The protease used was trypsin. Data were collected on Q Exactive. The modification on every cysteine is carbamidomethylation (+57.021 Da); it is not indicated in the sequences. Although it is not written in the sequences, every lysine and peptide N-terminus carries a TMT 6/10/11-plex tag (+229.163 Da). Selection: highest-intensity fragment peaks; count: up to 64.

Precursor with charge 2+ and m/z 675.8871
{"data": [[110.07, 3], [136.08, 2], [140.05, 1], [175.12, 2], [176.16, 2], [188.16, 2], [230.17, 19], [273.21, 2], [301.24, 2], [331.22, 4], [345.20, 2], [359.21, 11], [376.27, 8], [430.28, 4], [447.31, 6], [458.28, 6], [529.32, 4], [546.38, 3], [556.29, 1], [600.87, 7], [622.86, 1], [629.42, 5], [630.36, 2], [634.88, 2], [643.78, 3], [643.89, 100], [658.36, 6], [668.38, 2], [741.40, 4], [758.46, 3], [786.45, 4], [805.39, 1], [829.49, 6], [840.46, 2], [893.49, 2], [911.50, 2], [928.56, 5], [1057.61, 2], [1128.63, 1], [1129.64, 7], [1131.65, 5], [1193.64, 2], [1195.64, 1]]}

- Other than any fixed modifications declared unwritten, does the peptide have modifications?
  Yes (oxidation on M5).

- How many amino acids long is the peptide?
  8 residues.

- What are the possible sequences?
  EVAEM[Oxidation]VAK, probability 99%

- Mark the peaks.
  376.27 y1; 447.31 y2; 546.38 y3; 893.49 y6; 359.21 b1; 458.28 b2; 529.32 b3; 658.36 b4; 805.39 b5; 629.42 y4-CH4SO; 758.46 y5-CH4SO; 829.49 y6-CH4SO; 928.56 y7-CH4SO; 741.40 b5-CH4SO; 840.46 b6-CH4SO; 911.50 b7-CH4SO; 331.22 a1; 430.28 a2; 630.36 a4; 643.89 precursor-CH4SO²⁺; 230.17 whole tag

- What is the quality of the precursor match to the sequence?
  theoretical_mz=675.8888; error=-2.5 ppm.

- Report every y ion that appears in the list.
  y1, y2, y3 and y6.